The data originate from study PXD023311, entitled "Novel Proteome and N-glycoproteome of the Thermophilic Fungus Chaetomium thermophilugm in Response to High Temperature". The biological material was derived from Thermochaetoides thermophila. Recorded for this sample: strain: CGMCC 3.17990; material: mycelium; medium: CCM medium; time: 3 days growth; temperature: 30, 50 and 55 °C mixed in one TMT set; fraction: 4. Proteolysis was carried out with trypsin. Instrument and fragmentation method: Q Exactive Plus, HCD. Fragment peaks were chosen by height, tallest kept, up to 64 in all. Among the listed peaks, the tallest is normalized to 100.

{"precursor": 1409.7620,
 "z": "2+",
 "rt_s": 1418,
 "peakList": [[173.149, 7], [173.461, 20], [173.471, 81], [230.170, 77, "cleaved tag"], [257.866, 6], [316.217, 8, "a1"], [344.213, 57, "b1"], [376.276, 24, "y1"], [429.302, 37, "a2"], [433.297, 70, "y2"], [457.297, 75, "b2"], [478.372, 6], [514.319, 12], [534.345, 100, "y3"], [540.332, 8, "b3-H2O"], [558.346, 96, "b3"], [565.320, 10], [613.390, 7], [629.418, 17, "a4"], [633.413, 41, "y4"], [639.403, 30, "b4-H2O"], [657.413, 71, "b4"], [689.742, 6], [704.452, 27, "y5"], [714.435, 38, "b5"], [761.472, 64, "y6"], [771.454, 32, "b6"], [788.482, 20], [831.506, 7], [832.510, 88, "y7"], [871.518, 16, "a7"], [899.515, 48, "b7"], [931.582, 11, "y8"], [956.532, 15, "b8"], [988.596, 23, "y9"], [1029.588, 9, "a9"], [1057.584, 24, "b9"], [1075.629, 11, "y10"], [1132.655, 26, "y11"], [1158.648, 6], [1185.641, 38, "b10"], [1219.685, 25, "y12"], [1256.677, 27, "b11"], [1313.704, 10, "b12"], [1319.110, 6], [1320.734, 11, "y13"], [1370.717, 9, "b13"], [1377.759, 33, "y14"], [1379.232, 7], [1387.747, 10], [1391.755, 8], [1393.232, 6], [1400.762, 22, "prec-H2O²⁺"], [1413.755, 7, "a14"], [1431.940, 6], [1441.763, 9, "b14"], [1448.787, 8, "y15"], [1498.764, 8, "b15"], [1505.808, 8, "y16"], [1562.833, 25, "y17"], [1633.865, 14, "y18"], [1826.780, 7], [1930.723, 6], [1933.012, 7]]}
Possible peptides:
* [TMT6plex]-NITVGGQGTQAGGAGTSGSGVAGAVTGK[TMT6plex] (near certain)
Molecular formula: C111[13C]8H202N34[15N]2O42 | Error: +3.8 ppm | Matched intensity: 85% | Bond coverage: 27 of 27 | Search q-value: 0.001 | Measured neutral mass: 2817.509 Da | Residues the ladder does not order: none